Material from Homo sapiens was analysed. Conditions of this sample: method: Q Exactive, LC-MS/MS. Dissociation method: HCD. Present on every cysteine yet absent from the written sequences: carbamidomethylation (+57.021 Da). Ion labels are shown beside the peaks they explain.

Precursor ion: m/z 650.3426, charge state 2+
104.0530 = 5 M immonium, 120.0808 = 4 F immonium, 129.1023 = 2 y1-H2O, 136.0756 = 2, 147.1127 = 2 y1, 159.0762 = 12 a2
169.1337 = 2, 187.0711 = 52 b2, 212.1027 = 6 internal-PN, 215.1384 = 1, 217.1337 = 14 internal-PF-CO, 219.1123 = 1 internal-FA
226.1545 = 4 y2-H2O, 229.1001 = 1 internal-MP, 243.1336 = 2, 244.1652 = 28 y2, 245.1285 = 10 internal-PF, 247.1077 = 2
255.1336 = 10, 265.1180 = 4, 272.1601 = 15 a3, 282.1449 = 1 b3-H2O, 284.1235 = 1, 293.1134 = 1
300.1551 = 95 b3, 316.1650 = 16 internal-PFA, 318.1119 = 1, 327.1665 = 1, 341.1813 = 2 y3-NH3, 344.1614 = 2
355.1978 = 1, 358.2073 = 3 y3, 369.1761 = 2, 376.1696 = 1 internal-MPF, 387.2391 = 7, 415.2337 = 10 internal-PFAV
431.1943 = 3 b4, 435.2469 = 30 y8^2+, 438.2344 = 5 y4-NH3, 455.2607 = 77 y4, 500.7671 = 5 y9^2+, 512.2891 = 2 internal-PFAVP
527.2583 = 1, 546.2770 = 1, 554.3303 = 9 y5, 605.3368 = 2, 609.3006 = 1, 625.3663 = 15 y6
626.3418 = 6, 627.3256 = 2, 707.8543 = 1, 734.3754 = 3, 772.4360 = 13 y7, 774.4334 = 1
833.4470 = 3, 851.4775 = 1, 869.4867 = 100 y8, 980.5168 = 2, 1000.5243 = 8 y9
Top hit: DALMPFAVPNPK
Chance of being right: 99%
Error: +1.0 ppm; Matched intensity: 90%; Organism: Homo sapiens; Neutral mass: 1298.671 Da; Order not fixed by the main ion series: D1-A2